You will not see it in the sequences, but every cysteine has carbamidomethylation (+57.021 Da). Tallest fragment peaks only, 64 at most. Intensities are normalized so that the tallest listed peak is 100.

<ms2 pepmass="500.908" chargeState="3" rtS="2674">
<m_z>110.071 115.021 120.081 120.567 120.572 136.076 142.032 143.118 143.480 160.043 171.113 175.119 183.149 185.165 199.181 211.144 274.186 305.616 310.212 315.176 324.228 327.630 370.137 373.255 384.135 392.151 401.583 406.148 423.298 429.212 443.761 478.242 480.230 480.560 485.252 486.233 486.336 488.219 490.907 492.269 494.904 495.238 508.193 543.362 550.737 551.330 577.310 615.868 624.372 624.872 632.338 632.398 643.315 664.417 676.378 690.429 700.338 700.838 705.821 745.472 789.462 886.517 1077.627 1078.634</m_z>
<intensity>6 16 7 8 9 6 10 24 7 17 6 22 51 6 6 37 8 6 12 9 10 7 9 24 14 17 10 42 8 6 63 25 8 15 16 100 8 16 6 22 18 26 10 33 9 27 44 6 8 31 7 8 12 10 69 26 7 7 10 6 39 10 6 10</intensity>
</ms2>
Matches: {"TNINNSEFGIVVR with a calcium ion in place of two protons (+37.947 Da); the site is not settled": "probable, 90%"}
Protein: Mitotic chromosome and X-chromosome-associated protein mix-1 (mix-1, Q09591) | Species: Caenorhabditis elegans | Observed mass: 1499.702 Da
Peak identities: 543.362 = y5, 495.238 = precursor-NH3^3+, 690.429 = y6, 373.255 = y3, 175.119 = y1, 494.904 = precursor-H2O^3+, 643.315 = y11^2+, 274.186 = y2, 486.336 = y4, 700.838 = y12^2+ isotope, 700.338 = y12^2+, 120.081 = imm F, 429.212 = y7^2+

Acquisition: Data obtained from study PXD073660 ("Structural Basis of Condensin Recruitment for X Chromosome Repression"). The sample material stems from Caenorhabditis elegans. Recorded for this sample: treatment: BS3 cross-linking; dose: 0.5 mM BS3; extract: in-gel trypsin digest of cross-linked bands. The proteins underwent trypsin digestion. Instrument used: Orbitrap Ascend.